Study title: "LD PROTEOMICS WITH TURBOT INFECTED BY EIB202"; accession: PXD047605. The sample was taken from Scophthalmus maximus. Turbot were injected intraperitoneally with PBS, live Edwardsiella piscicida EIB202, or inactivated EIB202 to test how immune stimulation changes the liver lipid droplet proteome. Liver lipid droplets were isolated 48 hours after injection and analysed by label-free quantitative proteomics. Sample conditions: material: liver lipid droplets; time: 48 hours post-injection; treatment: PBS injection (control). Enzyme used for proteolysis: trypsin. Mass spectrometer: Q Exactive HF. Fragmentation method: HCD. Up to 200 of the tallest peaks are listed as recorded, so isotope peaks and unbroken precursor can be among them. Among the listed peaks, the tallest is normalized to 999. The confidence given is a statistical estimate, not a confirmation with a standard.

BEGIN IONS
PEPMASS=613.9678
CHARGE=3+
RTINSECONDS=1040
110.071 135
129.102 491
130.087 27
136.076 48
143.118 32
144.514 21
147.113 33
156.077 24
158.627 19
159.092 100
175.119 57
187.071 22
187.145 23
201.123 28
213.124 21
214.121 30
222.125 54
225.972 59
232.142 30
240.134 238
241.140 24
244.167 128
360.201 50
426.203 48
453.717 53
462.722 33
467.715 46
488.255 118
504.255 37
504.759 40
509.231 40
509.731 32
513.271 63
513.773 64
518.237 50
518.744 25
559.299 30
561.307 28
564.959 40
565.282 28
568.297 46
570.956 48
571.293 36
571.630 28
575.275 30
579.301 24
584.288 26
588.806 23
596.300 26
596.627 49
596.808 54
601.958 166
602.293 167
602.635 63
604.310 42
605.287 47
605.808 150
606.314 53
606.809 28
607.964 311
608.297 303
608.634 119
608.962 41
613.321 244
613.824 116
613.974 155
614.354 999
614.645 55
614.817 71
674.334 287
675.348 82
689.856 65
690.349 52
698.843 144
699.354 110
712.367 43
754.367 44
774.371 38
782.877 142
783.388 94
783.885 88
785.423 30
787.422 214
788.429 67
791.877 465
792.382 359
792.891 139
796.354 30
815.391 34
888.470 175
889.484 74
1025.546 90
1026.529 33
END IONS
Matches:
  EKGEWGQHTLWQQGR (prob. 0.99)
Calculated monoisotopic mass: 1838.8812 Da; Error: +0.2 ppm; Cleavages seen: 12 of 14; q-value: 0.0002; Species: Scophthalmus maximus; Observed mass: 1838.882 Da
Matched peaks:
- imm H, 110.071
- imm W, 159.092
- y1, 175.119
- int(GE), 187.071
- y2, 232.142
- b2-H2O, 240.134
- b2-H2O M+1, 241.140
- y3, 360.201
- b4-H2O, 426.203
- b8-H2O++, 467.715
- y4, 488.255
- y8-H2O++, 504.255
- y8-NH3++, 504.759
- y8++, 513.271
- y8++ M+1, 513.773
- b9-H2O++, 518.237
- y9-H2O++, 568.297
- y14+++, 570.956
- y14+++ M+1, 571.293
- y14+++ M+2, 571.630
- b10-NH3++, 575.275
- y10-H2O++, 596.808
- y10++, 605.808
- y10++ M+1, 606.314
- precursor-H2O+++, 607.964
- precursor-H2O+++ M+1, 608.297
- precursor-H2O+++ M+2, 608.634
- y5, 674.334
- y11-H2O++, 689.856
- y11++, 698.843
- y12-H2O++, 754.367
- y13-H2O++, 782.877
- y6, 787.422
- y6 M+1, 788.429
- y13++, 791.877
- y13++ M+1, 792.382
- b13-NH3++, 796.354
- y7, 888.470
- y8, 1025.546